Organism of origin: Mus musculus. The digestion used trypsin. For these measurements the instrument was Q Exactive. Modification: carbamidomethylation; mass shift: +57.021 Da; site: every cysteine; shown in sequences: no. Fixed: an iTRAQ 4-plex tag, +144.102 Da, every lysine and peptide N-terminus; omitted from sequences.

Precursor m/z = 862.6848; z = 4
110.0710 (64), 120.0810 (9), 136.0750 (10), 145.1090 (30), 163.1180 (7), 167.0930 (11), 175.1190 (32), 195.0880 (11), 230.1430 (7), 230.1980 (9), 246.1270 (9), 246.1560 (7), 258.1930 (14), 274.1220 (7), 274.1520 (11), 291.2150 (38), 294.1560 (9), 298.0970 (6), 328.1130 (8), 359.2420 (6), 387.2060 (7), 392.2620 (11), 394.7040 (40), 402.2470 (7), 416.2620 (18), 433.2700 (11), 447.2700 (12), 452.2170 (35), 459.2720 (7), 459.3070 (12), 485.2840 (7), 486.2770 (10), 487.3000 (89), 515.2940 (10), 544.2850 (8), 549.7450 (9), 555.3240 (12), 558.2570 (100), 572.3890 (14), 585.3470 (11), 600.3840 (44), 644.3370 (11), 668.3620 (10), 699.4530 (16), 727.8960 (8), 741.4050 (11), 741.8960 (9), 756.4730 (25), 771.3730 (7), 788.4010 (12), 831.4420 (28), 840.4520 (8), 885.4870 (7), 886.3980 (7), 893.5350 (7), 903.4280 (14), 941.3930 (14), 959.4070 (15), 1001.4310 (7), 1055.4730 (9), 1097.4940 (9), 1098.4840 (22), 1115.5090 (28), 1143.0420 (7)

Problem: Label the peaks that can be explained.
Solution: 110.0710 Imm-H | 120.0810 Imm-F | 145.1090 tag ion | 167.0930 internal-GH-CO | 175.1190 y1 | 195.0880 internal-GH | 230.1430 y3 2+ | 230.1980 a1 | 246.1270 internal-CI-CO | 258.1930 b1 | 274.1220 internal-CI | 294.1560 internal-VGH | 298.0970 internal-HC | 328.1130 internal-DPD | 359.2420 b2 | 387.2060 internal-CIL | 394.7040 y6 2+ | 416.2620 b3 | 447.2700 b8 2+ | 452.2170 y7 2+ | 459.3070 a4 | 487.3000 b4 | 549.7450 y9-NH3 2+ | 558.2570 y9 2+ | 572.3890 a5 | 600.3840 b5 | 668.3620 b13 2+ | 699.4530 b6 | 741.8960 b14 2+ | 756.4730 b7 | 771.3730 y6-NH3 | 788.4010 y6 | 886.3980 y7-NH3 | 893.5350 b8 | 903.4280 y7 | 1001.4310 y8-NH3 | 1097.4940 y9-H2O | 1098.4840 y9-NH3 | 1115.5090 y9

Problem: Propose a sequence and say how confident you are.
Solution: {"LTGAIVGHVGDGNFHCILLVDPDDAEEQRR": "99%"}